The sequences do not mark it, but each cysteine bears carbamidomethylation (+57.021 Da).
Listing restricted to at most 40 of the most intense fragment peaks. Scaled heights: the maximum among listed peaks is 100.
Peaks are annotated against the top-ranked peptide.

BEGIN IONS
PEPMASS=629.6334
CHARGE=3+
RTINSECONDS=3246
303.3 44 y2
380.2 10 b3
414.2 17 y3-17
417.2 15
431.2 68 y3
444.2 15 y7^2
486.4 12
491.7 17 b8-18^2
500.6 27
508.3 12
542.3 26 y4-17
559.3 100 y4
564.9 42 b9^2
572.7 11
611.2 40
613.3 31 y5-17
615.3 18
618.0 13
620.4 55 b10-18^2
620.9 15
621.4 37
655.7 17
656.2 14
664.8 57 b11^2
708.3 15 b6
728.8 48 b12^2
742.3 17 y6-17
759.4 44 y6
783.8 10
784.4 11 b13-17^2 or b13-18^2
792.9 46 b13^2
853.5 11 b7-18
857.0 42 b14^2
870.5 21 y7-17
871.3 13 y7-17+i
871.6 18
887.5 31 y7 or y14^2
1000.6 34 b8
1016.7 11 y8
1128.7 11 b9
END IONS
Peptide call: LHELQSYEQEAQQQR, probability 99%
Theoretical neutral mass: 1885.8919 Da
Mass error: -7.1 ppm
Bonds covered: 9 of 14
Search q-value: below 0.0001
Residues the ladder does not order: L1-E3, L4-S6, E10-A11

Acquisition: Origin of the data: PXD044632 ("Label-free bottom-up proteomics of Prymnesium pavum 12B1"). Biological source: Prymnesium parvum. Sample details: strain: 12B1; material: lyophilized cell pellet; extract: tryptic peptides (urea/SDS lysate). The digest was prepared with trypsin. Measured on Orbitrap Fusion (CID). Fragments were measured at unit resolution, so match them within 0.5 m/z.